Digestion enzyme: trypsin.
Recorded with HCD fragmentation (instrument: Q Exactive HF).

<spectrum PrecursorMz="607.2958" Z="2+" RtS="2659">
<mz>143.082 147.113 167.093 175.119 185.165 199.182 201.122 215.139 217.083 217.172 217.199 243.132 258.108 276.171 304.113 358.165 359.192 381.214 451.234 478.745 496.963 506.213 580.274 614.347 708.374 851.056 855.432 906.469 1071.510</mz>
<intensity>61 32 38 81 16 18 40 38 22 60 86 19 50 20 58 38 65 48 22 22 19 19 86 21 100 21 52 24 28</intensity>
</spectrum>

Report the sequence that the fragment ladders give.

The precursor m/z of 607.2958 at charge 2+ translates to a neutral mass of 1212.577 Da.

Starting from water plus a proton (19.018), the y series reads from the C-terminus:
y1 175.119: +156.101 = R
y3 451.234: +276.115 = possibly E + F
y4 580.274: +129.040 = E
y5 708.374: +128.100 = K
y6 855.432: +147.058 = F
y8 1071.510: +216.078 = possibly D + T, or E + S
Remaining mass between the last y ion and MH+: 142.07 = a mass that would fit A + A

b series, N-terminal residue first, counted from a proton (1.007):
b2 143.082: +142.075 = a mass that would fit A + A
b3 258.108: +115.026 = D

From b 258.108, y 855.432 and the neutral mass: 101.05 = T

The steps fix (142.075 Da)DTFKE(276.115 Da)R, where a mass stands for residues that they leave open.

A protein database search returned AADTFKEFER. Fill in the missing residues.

142.075 Da is AA, whose residues add up to 142.074.
276.115 Da is FE, whose residues add up to 276.111.
Peptide mass: 1212.578 Da (calculated).

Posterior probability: 99%
Peak labels: b2 (143.082), y1 (175.119), int(DT) (217.083), b3 (258.108), int(FK) (276.171), y3 (451.234), y7++ (478.745), y4 (580.274), y5 (708.374), y6 (855.432), y8 (1071.510)